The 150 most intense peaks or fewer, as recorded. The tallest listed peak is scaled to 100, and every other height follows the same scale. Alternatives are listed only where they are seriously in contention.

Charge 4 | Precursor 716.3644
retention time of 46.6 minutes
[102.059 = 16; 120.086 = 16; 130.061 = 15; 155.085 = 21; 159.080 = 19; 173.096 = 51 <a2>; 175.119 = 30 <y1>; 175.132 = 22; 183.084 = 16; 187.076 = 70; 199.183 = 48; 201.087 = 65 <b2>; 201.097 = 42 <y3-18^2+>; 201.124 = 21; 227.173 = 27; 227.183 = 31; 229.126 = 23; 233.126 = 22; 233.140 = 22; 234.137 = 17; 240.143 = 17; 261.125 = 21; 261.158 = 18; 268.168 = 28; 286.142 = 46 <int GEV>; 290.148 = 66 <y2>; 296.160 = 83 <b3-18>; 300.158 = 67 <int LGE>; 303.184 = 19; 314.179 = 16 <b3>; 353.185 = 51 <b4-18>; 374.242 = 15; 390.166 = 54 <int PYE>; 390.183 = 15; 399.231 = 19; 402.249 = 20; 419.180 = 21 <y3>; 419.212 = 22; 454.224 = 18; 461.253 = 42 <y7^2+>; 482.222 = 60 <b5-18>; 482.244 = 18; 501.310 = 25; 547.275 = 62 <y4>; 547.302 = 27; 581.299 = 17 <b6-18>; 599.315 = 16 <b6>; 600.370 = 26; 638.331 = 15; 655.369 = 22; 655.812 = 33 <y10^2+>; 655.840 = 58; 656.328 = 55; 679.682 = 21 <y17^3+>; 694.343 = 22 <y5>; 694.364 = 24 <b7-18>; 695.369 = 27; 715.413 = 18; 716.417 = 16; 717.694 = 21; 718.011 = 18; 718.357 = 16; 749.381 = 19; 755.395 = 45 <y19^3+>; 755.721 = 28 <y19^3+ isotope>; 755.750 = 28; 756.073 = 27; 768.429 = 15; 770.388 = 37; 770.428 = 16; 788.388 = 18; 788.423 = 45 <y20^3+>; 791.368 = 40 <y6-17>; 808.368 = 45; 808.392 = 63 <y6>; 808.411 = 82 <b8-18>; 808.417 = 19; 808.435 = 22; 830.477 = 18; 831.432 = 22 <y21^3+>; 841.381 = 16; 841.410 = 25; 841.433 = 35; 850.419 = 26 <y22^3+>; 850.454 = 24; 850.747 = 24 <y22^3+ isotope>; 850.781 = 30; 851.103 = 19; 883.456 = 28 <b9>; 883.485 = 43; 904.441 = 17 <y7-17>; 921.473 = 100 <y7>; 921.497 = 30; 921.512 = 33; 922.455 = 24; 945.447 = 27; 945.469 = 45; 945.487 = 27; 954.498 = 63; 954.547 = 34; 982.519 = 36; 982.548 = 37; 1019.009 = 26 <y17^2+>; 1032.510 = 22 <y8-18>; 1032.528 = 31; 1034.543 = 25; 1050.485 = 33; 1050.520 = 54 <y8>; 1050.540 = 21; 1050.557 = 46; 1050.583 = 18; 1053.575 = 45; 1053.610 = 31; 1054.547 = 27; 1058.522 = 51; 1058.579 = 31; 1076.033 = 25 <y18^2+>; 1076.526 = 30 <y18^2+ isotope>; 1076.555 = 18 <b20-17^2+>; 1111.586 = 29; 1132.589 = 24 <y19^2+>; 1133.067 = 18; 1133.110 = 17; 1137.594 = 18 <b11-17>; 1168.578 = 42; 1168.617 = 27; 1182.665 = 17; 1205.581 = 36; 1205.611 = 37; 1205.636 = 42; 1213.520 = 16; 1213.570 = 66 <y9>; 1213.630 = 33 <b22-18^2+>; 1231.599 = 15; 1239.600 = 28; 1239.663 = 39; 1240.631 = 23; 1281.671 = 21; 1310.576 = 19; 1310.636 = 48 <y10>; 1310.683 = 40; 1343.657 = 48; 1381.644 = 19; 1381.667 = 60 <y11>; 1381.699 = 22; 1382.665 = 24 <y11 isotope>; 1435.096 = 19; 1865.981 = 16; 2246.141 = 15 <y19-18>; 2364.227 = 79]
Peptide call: EALGEVLNGDRLVDAPYELNFKEDR 0.99
Precursor mass error: +3.1 ppm
Backbone bonds with an ion: 19 of 24
Measured neutral mass: 2861.428 Da

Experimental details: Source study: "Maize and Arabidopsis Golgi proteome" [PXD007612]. Species in the dataset: Arabidopsis thaliana and Zea mays. The digest was prepared with trypsin. Data acquired on TripleTOF 5600.